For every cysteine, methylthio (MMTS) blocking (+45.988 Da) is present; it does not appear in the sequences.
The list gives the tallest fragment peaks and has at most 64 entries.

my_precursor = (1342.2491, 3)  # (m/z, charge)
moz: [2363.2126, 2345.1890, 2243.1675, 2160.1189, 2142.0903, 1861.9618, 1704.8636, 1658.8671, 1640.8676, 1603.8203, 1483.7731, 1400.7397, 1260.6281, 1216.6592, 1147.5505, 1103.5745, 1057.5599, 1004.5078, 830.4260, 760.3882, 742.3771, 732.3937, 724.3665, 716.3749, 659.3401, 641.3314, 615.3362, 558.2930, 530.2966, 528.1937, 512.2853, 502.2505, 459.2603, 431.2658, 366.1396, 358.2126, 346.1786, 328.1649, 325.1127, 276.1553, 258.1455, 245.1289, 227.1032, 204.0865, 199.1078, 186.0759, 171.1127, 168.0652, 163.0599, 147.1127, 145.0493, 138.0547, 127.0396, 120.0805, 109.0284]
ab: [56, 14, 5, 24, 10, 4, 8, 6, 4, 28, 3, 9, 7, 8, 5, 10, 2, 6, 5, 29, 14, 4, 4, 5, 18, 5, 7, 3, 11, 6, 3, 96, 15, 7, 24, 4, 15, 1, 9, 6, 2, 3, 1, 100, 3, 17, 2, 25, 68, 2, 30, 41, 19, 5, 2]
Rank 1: TPFIAETPFVIN(+1864.63)NTIPEEK (high)
Theoretical neutral mass: 4023.7492 Da
Mass error: -5.9 ppm
Intensity explained: 74%
Bond coverage: 15 of 18
Protein: Zona pellucida AX (ZPAX, A0A1S6PDB2)
Position in protein: 252-270
Precursor neutral mass: 4023.725 Da
Residues whose order the peaks leave open: T1-P2, P8-F9, P16-E17
Fragment ions: 120.08 imm(F); 138.05 ox HexNAc fragment; 147.11 y1; 168.07 ox HexNAc-2H2O; 171.11 a2; 186.08 ox HexNAc-H2O; 199.11 b2; 204.09 ox HexNAc; 227.10 PE internal; 245.13 PF internal; 258.15 y2-H2O; 276.16 y2; 328.16 b3-H2O; 346.18 b3; 358.21 PFI internal; 366.14 ox HexHexNAc; 431.27 a4; 459.26 b4; 502.25 y4; 512.29 b5-H2O; 528.19 ox Hex2HexNAc; 530.30 b5; 558.29 PFIAE internal; 615.34 y5; 641.33 b6-H2O; 659.34 b6; 716.37 y6; 732.39 a7; 742.38 b7-H2O; 760.39 b7; 830.43 y7; 1004.51 b9; 1057.56 y9; 1103.57 b10; 1216.66 b11; 1400.74 y12; 1483.77 y13-H2O; 1640.87 b15-H2O; 1658.87 b15; 2160.12 Y0; 2363.21 Y1

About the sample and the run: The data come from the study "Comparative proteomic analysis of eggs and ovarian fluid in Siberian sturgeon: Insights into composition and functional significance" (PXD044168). The sample was prepared from Acipenser baerii. Comparative proteomic study of eggs and ovarian fluid collected from the same five hormonally stimulated Siberian sturgeon females in the spawning season. The aim was to characterise the protein composition of both materials and identify differentially abundant proteins and their functions. Cleavage enzyme: trypsin. Spectra were acquired on Orbitrap Exploris 480.